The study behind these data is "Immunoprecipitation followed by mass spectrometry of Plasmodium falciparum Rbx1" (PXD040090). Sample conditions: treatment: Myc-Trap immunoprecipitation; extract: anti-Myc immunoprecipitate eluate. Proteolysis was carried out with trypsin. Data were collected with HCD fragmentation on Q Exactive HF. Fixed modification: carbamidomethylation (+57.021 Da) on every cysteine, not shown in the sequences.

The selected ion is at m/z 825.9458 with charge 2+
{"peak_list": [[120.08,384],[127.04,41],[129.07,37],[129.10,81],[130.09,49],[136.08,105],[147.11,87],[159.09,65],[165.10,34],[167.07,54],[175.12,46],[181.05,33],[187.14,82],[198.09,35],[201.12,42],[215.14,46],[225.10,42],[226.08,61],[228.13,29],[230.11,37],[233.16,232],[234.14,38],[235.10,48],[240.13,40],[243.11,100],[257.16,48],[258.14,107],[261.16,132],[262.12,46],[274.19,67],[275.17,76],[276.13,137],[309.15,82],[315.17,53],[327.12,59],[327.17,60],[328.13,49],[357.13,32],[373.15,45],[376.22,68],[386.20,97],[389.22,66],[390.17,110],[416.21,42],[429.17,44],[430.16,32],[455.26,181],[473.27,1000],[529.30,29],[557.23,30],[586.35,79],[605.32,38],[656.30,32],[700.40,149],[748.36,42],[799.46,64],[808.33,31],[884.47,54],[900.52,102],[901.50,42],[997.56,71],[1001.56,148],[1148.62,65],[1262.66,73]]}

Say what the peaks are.
147.11 y1 | 275.17 y2 | 376.22 y3 | 473.27 y4 | 586.35 y5 | 700.40 y6 | 799.46 y7 | 900.52 y8 | 1001.56 y9 | 1148.62 y10 | 1262.66 y11 | 261.16 b2 | 389.22 b3 | 129.10 y1-H2O | 130.09 y1-NH3 | 257.16 y2-H2O | 258.14 y2-NH3 | 455.26 y4-H2O | 233.16 a2 | 201.12 int(TV) | 228.13 int(NI) | 230.11 int(TQ) | 243.11 int(QN) | 262.12 int(NF) | 276.13 int(FQ) | 309.15 int(PTQ-H2O) | 315.17 int(TVN) | 327.17 int(PTQ) | 390.17 int(FQN) | 416.21 int(TTVN) | 120.08 imm F

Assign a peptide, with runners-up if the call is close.
IFQNFTTVNIPTQK
ID confidence: secure

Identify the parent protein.
ATP-dependent RNA helicase DHR1, putative (PF3D7_1302700, Q8IET8), residues 633 to 646.

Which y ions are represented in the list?
y1, y2, y3, y4, y5, y6, y7, y8, y9, y10 and y11.

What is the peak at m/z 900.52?
The ion observed at m/z 900.52 is y8. It represents the last 8 residues (TVNIPTQK), charge 1+.

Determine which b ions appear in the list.
b2 and b3.